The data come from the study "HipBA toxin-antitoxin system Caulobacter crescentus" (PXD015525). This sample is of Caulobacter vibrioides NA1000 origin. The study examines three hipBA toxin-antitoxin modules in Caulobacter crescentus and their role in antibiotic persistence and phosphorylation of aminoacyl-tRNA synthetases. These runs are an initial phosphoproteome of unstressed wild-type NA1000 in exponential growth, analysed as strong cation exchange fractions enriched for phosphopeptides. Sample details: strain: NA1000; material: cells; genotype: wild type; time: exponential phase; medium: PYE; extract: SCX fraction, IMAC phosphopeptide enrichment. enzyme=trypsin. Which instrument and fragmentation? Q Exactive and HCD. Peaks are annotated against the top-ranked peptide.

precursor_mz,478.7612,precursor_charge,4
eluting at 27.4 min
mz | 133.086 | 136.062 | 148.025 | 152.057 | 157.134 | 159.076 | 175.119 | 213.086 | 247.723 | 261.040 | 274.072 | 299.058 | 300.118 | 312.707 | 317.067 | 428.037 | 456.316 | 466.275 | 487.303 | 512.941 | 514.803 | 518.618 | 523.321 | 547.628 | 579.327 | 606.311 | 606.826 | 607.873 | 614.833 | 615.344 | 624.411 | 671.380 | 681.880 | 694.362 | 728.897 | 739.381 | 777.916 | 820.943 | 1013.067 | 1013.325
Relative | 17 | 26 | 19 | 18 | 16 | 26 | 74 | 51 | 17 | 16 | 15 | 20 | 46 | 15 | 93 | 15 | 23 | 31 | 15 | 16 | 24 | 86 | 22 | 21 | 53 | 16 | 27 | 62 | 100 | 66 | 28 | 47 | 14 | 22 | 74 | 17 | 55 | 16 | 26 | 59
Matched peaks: b2+ (159.076), y1+ (175.119), int SPD (300.118), y8++ (514.803), y13+++ (518.618), y14+++ (547.628), y9++ (579.327), y10++ (614.833), y11++ (671.380), y12++ (728.897), y14++ (820.943)
Proposed peptide: TGLSPDIAEVIERAERR
Conf.: almost certain
Intensity explained: 40%
Backbone bonds with an ion: 9 of 16
Protein match: Isoprenyl transferase (uppS, Q9A707)